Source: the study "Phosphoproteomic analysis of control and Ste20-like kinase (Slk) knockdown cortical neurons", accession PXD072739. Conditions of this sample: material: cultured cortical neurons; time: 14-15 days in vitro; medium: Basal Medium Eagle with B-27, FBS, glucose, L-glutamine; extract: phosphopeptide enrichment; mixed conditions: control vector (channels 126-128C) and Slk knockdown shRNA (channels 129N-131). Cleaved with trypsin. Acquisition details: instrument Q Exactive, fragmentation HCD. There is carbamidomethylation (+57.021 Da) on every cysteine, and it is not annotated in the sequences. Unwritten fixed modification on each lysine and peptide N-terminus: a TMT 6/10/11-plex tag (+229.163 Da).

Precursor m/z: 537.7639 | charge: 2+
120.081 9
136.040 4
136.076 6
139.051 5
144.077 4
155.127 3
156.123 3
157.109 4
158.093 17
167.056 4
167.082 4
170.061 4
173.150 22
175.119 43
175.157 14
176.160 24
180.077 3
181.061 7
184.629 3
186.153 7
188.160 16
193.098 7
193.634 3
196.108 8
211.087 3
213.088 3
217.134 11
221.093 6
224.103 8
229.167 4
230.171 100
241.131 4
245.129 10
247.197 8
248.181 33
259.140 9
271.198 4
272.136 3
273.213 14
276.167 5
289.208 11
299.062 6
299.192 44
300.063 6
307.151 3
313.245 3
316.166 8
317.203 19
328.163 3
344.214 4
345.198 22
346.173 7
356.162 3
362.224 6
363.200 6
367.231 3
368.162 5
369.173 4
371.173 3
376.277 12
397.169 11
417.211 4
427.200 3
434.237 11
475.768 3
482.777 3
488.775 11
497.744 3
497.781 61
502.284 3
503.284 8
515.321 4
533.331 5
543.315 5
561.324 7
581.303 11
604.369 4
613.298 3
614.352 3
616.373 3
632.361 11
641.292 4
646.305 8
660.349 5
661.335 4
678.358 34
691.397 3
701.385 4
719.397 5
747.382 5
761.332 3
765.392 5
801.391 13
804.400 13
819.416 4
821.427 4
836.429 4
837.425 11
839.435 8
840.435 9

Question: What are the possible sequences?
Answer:
  S(+79.97)PFASTR	almost certain, 99%

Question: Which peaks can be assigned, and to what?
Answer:
120.081	F immonium
157.109	y(1)-H2O
158.093	y(1)-NH3
175.119	y(1)
230.171	intact tag
259.140	y(2)-NH3
276.167	y(2)
316.166	internal PFA
346.173	y(3)-NH3
363.200	y(3)
369.173	a(1)
397.169	b(1)
417.211	y(4)-NH3
434.237	y(4)
488.775	parent-H3PO4^2+
543.315	b(3)-H3PO4
581.303	y(5)
613.298	a(3)
614.352	b(4)-H3PO4
641.292	b(3)
660.349	y(6)-H2O
661.335	y(6)-NH3
678.358	y(6)
701.385	b(5)-H3PO4

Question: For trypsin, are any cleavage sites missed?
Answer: Zero missed sites.

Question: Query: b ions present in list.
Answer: b1 and b3.

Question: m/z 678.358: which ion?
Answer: mz=678.358; ion=y(6); description=the last 6 residues (PFASTR), charge 1+